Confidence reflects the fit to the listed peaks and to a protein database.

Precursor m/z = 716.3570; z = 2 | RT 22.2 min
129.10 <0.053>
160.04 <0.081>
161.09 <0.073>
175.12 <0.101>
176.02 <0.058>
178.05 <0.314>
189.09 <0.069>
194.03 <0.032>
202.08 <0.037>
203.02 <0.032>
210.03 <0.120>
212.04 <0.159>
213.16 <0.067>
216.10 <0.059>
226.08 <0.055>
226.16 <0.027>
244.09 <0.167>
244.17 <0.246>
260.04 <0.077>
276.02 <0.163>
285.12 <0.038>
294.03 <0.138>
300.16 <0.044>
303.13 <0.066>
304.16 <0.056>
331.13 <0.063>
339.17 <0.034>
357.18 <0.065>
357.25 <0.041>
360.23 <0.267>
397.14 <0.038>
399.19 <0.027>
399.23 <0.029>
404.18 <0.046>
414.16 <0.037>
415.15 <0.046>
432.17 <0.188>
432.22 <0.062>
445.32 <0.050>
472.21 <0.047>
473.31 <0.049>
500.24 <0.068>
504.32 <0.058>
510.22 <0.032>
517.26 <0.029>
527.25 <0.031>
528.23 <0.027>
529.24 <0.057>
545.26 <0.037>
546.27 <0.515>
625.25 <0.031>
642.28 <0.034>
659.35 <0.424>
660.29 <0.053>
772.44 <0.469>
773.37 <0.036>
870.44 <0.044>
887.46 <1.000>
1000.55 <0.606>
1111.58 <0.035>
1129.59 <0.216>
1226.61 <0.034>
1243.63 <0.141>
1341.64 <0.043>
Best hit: TSNELDLINQER
ID confidence: confident
Theoretical neutral mass: 1430.7001 Da; Intensity explained: 68%
Assignments: 887.46 (y7+), 1000.55 (y8+), 546.27 (y4+), 772.44 (y6+), 659.35 (y5+), 1129.59 (y9+), 432.17 (b4+), 244.09 (internal-NE), 1243.63 (y10+), 175.12 (y1+), 161.09 (a2+), 189.09 (b2+), 303.13 (b3+), 357.18 (internal-NEL), 331.13 (internal-SNE), 432.22 (y3+), 216.10 (internal-NE-CO), 529.24 (y4-NH3+), 304.16 (y2+), 226.08 (internal-NE-H2O), 660.29 (b6+), 472.21 (internal-NELD), 415.15 (b4-NH3+), 404.18 (a4+), 870.44 (y7-NH3+), 285.12 (b3-H2O+), 202.08 (internal-SN), 545.26 (b5+), 414.16 (b4-H2O+), 773.37 (b7+), 1111.58 (y9-H2O+), 339.17 (internal-NEL-H2O), 642.28 (b6-H2O+), 1226.61 (y10-NH3+), 527.25 (b5-H2O+), 517.26 (a5+), 528.23 (b5-NH3+)

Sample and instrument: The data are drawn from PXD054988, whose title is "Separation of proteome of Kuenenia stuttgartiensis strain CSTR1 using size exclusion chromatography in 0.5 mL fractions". Organism(s): Candidatus Kuenenia stuttgartensis. Cleavage enzyme: trypsin. The instrument in this experiment was Orbitrap Fusion; ions were fragmented by HCD.